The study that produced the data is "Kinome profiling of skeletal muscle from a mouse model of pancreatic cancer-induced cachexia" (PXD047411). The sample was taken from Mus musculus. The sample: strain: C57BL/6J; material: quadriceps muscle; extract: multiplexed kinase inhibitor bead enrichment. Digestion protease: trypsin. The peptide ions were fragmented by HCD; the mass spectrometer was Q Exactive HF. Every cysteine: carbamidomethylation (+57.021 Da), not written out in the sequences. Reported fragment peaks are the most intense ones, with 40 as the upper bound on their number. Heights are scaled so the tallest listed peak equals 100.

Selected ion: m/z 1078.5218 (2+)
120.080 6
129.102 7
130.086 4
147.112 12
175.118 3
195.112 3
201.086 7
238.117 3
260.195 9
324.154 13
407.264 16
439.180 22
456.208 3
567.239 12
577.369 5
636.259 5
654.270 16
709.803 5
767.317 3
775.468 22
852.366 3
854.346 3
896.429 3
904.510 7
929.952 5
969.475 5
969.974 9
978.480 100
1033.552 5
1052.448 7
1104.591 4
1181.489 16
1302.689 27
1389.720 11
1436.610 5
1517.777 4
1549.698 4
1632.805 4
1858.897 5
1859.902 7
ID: EAPPEDQSPTAEEPTGIFLK - secure
Mods: none | Molecular formula: C95H146N22O35 | Calculated monoisotopic mass: 2155.0321 Da | Precursor error: -1.4 ppm | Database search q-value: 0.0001 | Observed mass: 2155.029 Da | Order not fixed by the main ion series: E1-A2, P4-E5, P9-T10, P14-T15, G16-I17
Ion assignments:
| m/z | ion |
|---|---|
| 120.080 | F immonium |
| 129.102 | y1-H2O |
| 130.086 | y1-NH3 |
| 147.112 | y1 |
| 195.112 | PP internal |
| 201.086 | b2 |
| 260.195 | y2 |
| 324.154 | PPE internal |
| 407.264 | y3 |
| 439.180 | PPED internal |
| 567.239 | PPEDQ internal |
| 577.369 | y5 |
| 654.270 | PPEDQS internal |
| 767.317 | b7 |
| 775.468 | y7 |
| 854.346 | b8 |
| 904.510 | y8 |
| 929.952 | y17^2+ |
| 969.475 | y18-H2O^2+ |
| 969.974 | y18-NH3^2+ |
| 978.480 | y18^2+ |
| 1033.552 | y9 |
| 1052.448 | b10 |
| 1104.591 | y10 |
| 1302.689 | y12 |
| 1389.720 | y13 |
| 1517.777 | y14 |
| 1632.805 | y15 |
| 1858.897 | y17 |
| 1859.902 | y17 isotope |